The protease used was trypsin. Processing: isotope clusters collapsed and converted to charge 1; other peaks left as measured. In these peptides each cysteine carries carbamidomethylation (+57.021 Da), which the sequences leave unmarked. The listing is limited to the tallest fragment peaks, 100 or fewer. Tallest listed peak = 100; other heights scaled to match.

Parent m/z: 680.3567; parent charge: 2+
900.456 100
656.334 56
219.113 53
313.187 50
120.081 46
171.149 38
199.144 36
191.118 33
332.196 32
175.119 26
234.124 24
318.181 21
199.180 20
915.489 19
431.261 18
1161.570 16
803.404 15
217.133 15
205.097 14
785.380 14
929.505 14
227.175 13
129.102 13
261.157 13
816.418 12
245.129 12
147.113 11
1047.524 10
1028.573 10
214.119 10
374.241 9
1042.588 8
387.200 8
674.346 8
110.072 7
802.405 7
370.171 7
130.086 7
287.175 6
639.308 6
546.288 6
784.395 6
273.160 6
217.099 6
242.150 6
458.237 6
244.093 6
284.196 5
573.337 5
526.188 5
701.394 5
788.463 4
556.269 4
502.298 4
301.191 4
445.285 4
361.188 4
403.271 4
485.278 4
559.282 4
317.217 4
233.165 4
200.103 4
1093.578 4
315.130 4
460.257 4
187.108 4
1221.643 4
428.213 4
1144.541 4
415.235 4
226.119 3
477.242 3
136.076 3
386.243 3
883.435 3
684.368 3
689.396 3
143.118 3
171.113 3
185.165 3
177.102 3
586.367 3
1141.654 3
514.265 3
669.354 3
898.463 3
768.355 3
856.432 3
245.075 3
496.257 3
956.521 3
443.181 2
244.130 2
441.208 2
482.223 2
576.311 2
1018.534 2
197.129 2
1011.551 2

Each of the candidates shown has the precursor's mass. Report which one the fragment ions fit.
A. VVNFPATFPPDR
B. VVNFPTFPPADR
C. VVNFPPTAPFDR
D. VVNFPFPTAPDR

The answer is D. b and y ions matched in the spectrum: 9 for A, 10 for B, 8 for C and 12 for D.

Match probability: 99%
Identified fragments:
900.46  y8
656.33  y6
313.19  b3
120.08  F immonium
171.15  a2
199.14  b2
175.12  y1
1161.57  y10
803.40  y7
217.13  internal FP-CO
245.13  internal FP
1047.52  y9
214.12  internal VN
387.20  y3
370.17  y3-NH3
639.31  y6-NH3
458.24  y4
361.19  internal VNF
559.28  y5
460.26  b4
1144.54  y10-NH3
883.44  y8-NH3
514.27  internal PFPTA
441.21  y4-NH3
482.22  internal PTAPD